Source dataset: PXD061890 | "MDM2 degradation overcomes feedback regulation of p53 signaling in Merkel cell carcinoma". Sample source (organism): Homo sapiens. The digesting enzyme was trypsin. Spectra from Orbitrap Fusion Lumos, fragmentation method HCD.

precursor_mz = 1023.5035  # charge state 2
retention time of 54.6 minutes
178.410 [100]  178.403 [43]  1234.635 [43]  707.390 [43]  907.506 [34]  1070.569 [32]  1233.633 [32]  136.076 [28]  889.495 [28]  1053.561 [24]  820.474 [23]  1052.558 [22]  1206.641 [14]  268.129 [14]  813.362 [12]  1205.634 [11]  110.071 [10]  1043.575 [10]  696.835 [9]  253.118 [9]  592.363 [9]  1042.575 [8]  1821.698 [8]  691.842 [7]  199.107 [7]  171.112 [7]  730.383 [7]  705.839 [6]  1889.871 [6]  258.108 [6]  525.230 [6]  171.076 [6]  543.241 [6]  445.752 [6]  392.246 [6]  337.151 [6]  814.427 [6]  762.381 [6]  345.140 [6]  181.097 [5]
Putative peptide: (tmtpro)-SSLDLSYYPTSSSTSF
Match confidence: highly likely, 90%
Runners-up: nothing close
Modifications: a TMTpro tag on the N-terminus; Molecular formula: C85[13C]7H137N17[15N]2O33; Theoretical neutral mass: 2044.9802 Da; Mass error: +6.0 ppm; Share of listed intensity explained: 61%; Bonds covered: 8 of 15; Protein match: Emerin (EMD, P50402); Species: Homo sapiens; Precursor neutral mass: 2044.992 Da; Cleavage: one end was not made by the enzyme
Ion assignments: 253.118 -> y2, 813.362 -> y8, 392.246 -> b1, 592.363 -> b3, 707.390 -> b4, 820.474 -> b5, 907.506 -> b6, 1070.569 -> b7, 1233.633 -> b8, 889.495 -> b6-18, 1052.558 -> b7-18, 1042.575 -> a7, 1205.634 -> a8, 171.112 -> PT-28 internal, 181.097 -> PT-18 internal, 199.107 -> PT internal, 136.076 -> imm Y, 1043.575 -> a7 13C, 1053.561 -> b7-18 13C, 1206.641 -> a8 13C, 1234.635 -> b8 13C